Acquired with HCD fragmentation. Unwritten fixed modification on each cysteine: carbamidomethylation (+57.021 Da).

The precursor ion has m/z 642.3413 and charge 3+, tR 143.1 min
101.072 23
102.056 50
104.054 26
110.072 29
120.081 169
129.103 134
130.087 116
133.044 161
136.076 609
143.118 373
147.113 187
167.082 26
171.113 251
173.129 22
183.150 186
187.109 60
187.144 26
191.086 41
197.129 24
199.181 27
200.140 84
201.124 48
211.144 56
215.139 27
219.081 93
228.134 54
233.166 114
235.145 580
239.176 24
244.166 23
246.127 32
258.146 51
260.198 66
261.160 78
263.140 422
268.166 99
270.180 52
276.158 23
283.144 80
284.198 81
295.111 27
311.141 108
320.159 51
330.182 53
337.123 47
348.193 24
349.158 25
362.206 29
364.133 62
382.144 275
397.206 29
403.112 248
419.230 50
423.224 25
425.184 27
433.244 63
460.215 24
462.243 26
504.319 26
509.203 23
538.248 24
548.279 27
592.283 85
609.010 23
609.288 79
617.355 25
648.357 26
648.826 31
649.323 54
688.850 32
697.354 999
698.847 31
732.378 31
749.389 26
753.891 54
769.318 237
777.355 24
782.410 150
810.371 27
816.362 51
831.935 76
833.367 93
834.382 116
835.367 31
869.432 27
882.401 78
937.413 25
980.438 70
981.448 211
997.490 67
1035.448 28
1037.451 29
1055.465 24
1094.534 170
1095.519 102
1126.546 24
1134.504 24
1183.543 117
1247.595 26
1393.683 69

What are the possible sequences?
{"VYVGIPIGEGAHDEEVLK": "99%"}

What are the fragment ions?
- 102.056: imm. E
- 110.072: imm. H
- 129.103: y1-H2O
- 130.087: y1-NH3
- 136.076: imm. Y
- 143.118: internal GI-CO
- 147.113: y1
- 171.113: internal GI
- 183.150: internal IP-CO
- 211.144: internal IP
- 235.145: a2
- 260.198: y2
- 263.140: b2
- 268.166: internal GIP
- 270.180: internal VGI
- 320.159: internal YVG
- 362.206: b3
- 397.206: internal PIGE
- 419.230: b4
- 433.244: internal YVGI
- 592.283: y11++
- 617.355: y5
- 648.826: y12++
- 688.850: y13-NH3++
- 697.354: y13++
- 732.378: y6
- 753.891: y14++
- 782.410: y15++
- 831.935: y16++
- 869.432: y7
- 997.490: y9
- 1126.546: y10
- 1183.543: y11
- 1393.683: y13

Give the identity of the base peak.
The ion y13++ accounts for m/z 697.354: the last 13 residues (PIGEGAHDEEVLK), charge 2+.

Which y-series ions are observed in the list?
y1, y2, y5, y6, y7, y9, y10, y11, y12, y13, y14, y15 and y16.

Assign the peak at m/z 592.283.
m/z 592.283: y11++, the last 11 residues (GEGAHDEEVLK), charge 2+.